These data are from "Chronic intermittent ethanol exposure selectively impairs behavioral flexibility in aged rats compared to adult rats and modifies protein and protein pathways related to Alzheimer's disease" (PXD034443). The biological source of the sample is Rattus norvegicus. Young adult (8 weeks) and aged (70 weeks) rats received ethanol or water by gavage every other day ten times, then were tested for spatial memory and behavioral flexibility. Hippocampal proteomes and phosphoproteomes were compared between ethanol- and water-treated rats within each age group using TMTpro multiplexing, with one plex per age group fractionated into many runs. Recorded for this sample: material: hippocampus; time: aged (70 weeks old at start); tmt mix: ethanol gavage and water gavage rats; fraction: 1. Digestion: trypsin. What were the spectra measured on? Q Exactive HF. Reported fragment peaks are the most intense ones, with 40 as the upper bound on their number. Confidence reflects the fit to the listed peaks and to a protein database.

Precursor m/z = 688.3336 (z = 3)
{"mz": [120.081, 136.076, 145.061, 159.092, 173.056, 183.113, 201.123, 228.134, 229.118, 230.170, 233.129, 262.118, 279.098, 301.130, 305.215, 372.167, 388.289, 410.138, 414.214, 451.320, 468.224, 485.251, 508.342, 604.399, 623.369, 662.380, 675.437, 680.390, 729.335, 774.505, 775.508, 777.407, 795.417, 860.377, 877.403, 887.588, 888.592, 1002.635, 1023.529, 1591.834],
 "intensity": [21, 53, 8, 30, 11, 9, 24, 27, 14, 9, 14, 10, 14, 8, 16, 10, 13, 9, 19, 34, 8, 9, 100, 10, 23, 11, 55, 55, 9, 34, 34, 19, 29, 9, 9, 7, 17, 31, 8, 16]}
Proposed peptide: LNWAFNMYDLDGDGK(tmtpro) 99%
Formula: C87[13C]7H136N20[15N]2O28S; Theoretical neutral mass: 2061.9791 Da; Bond coverage: 10 of 14; Protein match: Visinin-like protein 1 (Vsnl1, P62762); Location: 101-115; Protein's organism: Rattus norvegicus; Observed mass: 2061.979 Da; Residues whose order the peaks leave open: L1-N2, F5-M7, D9-L10
Assigned peaks:
451.320	y(1)
508.342	y(2)
623.369	y(3)
680.390	y(4)
795.417	y(5)
1023.529	y(7)
228.134	b(2)
414.214	b(3)
485.251	b(4)
877.403	b(7)
662.380	y(4)-H2O
777.407	y(5)-H2O
468.224	b(4)-NH3
729.335	b(6)-NH3
860.377	b(7)-NH3
145.061	int. DG-CO
173.056	int. DG
201.123	int. DL-CO
229.118	int. DL
262.118	int. FN
279.098	int. YD
301.130	int. NW
372.167	int. NWA
410.138	int. MYD
120.081	imm F
136.076	imm Y
159.092	imm W
305.215	cleaved tag